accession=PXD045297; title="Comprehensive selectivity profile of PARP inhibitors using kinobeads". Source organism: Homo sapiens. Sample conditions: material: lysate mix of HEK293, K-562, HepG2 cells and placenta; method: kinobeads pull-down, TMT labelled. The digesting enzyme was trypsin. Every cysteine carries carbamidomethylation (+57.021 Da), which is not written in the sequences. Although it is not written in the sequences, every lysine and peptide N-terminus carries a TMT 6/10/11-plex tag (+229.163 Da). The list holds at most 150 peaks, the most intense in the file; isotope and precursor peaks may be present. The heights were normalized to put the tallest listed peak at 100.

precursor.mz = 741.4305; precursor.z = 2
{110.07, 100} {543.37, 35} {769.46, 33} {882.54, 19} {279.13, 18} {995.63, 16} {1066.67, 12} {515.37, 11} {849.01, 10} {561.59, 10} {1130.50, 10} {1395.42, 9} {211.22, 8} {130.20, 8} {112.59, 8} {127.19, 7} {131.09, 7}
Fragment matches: 279.13 is y2, 543.37 is b3, 769.46 is b5, 882.54 is b6, 995.63 is b7, 1066.67 is b8, 515.37 is a3, 110.07 is immonium H
Peptide call: ISIPELLAHPY (very high)
Precursor error: -1.9 ppm | Organism: Homo sapiens